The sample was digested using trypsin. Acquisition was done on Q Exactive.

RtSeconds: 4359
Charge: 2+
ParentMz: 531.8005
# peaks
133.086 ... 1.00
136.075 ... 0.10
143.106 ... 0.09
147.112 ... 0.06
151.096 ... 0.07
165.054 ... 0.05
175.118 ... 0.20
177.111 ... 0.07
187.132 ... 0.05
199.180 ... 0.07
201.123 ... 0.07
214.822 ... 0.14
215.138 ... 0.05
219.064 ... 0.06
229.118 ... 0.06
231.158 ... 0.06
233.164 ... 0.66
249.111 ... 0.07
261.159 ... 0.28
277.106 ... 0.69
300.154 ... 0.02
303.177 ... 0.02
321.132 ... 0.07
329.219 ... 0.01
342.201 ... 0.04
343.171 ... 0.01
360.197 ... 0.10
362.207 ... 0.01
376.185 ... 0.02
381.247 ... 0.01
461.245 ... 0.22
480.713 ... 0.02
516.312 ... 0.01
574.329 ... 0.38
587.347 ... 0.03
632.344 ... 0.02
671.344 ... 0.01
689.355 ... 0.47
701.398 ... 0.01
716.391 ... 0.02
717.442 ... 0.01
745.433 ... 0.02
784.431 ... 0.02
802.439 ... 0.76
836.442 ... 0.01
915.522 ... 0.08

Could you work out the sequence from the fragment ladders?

Precursor neutral mass is 1061.586 Da (m/z 531.8005, charge state 2+).

Stepping through the y ions from the C-terminus, beginning from water plus a proton (19.018):
y1 175.118: +156.100 = R
y? 303.177: +128.059 = possibly Q, or A + G
y? 360.197: +57.020 = G
y? 461.245: +101.048 = T
y? 574.329: +113.084 = L/I
y? 689.355: +115.026 = D
y? 802.439: +113.084 = L/I
y? 915.522: +113.083 = L/I
Last y ion to whole peptide (MH+): 147.07 = F

Sequence with mass gaps: FLLDLTG<128.059>R. Leu and Ile weigh the same, so both are written L.

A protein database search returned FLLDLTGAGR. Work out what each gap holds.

Gap 128.059 -> AG (128.059)
The whole peptide comes to 1061.587 Da, against 1061.586 measured.

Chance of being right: 99%
Fragment assignments: y1 (175.118); y3 (303.177); y4 (360.197); y5 (461.245); y6 (574.329); y7 (689.355); y8 (802.439); y9 (915.522); b2 (261.159); y4-NH3 (343.171); y7-H2O (671.344); y8-H2O (784.431); a2 (233.164); int. LD-CO (201.123); int. LT (215.138); int. LD (229.118); int. LLD (342.201)